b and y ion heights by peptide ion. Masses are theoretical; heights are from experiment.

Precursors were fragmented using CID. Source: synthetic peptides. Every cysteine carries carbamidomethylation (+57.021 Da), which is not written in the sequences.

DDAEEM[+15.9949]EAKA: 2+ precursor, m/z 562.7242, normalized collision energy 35
m/z 518.200: 100 (b9(2+))
m/z 907.299: 96 (b8)
m/z 694.308: 38 (y6)
m/z 431.141: 34 (b4)
m/z 447.697: 32 (y8(2+))
m/z 823.350: 23 (y7)
m/z 218.150: 17 (y2)
m/z 894.387: 17 (y8)
m/z 231.061: 15 (b2)
m/z 505.211: 15 (y9(2+))
m/z 707.219: 13 (b6)
m/z 302.098: 11 (b3)
m/z 418.230: 11 (y4)
m/z 836.261: 11 (b7)
m/z 289.187: 6 (y3)
m/z 347.657: 2 (y6(2+))
m/z 1035.394: 2 (b9)

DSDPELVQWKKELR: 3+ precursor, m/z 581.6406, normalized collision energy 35
m/z 770.928: 100 (y12(2+))
m/z 544.189: 24 (b5)
m/z 318.093: 10 (b3)
m/z 600.367: 10 (y9(2+))
m/z 664.888: 10 (y10(2+))
m/z 288.203: 7 (y2)
m/z 545.341: 7 (y4)
m/z 728.359: 7 (b12(2+))
m/z 494.290: 3 (y7(2+))
m/z 657.273: 3 (b6)

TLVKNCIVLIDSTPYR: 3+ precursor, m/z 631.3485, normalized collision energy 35
m/z 738.342: 100 (y6)
m/z 839.453: 90 (y14(2+))
m/z 435.235: 74 (y3)
m/z 623.315: 55 (y5)
m/z 521.310: 51 (b9(2+))
m/z 577.852: 46 (b10(2+))
m/z 851.426: 37 (y7)
m/z 536.283: 36 (y4)
m/z 729.405: 35 (b13(2+))
m/z 678.881: 31 (b12(2+))
m/z 464.768: 29 (b8(2+))
m/z 556.345: 28 (b5)
m/z 789.919: 28 (y13(2+))
m/z 928.528: 28 (b8)
m/z 1041.613: 25 (b9)
m/z 482.759: 21 (y8(2+))
m/z 829.460: 20 (b7)
m/z 964.510: 20 (y8)
m/z 426.217: 18 (y7(2+))
m/z 532.293: 17 (y9(2+))
m/z 442.302: 14 (b4)
m/z 668.850: 14 (y11(2+))
m/z 215.139: 13 (b2)
m/z 314.207: 13 (b3)
m/z 716.376: 8 (b6)
m/z 415.234: 7 (b7(2+))
m/z 725.872: 7 (y12(2+))
m/z 635.365: 6 (b11(2+))
m/z 859.463: 6 (b15(2+))
m/z 895.995: 6 (y15(2+))
m/z 338.182: 5 (y2)
m/z 358.692: 5 (b6(2+))
m/z 268.645: 4 (y4(2+))
m/z 369.674: 4 (y6(2+))
m/z 1063.578: 4 (y9)
m/z 218.121: 3 (y3(2+))
m/z 1154.697: 3 (b10)
m/z 221.655: 2 (b4(2+))
m/z 278.676: 2 (b5(2+))
m/z 312.161: 2 (y5(2+))

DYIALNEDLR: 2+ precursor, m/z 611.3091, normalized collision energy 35
m/z 830.437: 100 (y7)
m/z 646.315: 56 (y5)
m/z 759.400: 42 (y6)
m/z 279.098: 34 (b2)
m/z 576.303: 34 (b5)
m/z 392.182: 33 (b3)
m/z 463.219: 32 (b4)
m/z 472.264: 24 (y8(2+))
m/z 943.521: 24 (y8)
m/z 532.273: 15 (y4)
m/z 403.230: 9 (y3)
m/z 288.203: 8 (y2)
m/z 934.415: 7 (b8)
m/z 1047.499: 7 (b9)
m/z 690.346: 6 (b6)
m/z 819.388: 5 (b7)
m/z 553.796: 4 (y9(2+))
m/z 415.722: 2 (y7(2+))
m/z 175.119: 1 (y1)